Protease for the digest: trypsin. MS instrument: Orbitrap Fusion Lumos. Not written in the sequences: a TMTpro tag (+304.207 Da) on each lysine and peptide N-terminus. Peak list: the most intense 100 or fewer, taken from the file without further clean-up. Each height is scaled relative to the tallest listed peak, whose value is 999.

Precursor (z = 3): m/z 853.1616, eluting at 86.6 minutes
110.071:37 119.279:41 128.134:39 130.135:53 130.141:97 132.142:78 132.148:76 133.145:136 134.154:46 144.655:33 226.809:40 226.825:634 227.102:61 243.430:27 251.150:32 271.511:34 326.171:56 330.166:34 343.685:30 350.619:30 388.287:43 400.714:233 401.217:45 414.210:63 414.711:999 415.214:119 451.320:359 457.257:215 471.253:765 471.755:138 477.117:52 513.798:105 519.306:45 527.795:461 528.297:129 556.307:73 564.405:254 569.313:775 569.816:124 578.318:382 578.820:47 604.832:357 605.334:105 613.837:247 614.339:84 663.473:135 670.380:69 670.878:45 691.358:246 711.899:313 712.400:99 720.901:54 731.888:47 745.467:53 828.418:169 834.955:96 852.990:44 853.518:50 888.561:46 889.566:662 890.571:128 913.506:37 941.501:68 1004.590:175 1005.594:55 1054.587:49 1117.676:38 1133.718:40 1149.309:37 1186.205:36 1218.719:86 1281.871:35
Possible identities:
- VN[+0.9840]GDHLITALTIDPEVLK, almost certain
Chemical formula: C103[13C]14H195N23[15N]4O35 | Calculated mass: 2556.4660 Da | Cleavages seen: 14 of 17 | From protein: Nucleoid-associated protein Bd3732 (Bd3732, Q6MH31) | Location: 47-64 | Order not shown by the fragments: V1-N2, G3-D4, P14-E15
Peaks accounted for: 414.71: b5^2, 569.31: b8-H2O^2, 471.25: b6^2, 889.57: y5, 527.80: b7^2, 578.32: b8^2, 451.32: y1, 604.83: b9-H2O^2, 711.90: b11-H2O^2, 564.41: y2, 613.84: b9^2, 691.36: b4, 1004.59: y6, 828.42: b5, 471.76: b6^2 M+1, 133.15: reporter ion, 663.47: y3, 528.30: b7^2 M+1, 890.57: y5 M+1, 569.82: b8-H2O^2 M+1, 415.21: b5^2 M+1, 605.33: b9-H2O^2 M+1, 712.40: b11-H2O^2 M+1, 130.14: reporter ion, 834.96: b13^2, 1218.72: y8, 614.34: b9^2 M+1, 132.14: reporter ion, 132.15: reporter ion, 670.38: b10^2, 941.50: b6, 227.10: internal PE, 326.17: internal IDP, 1005.59: y6 M+1, 720.90: b11^2, 130.14: reporter ion, 1054.59: b7, 578.82: b8^2 M+1, 134.15: reporter ion, 519.31: b2, 670.88: b10^2 M+1, 128.13: reporter ion, 1117.68: y7, 913.51: a6, 110.07: immonium H, 330.17: internal TID, 251.15: internal HL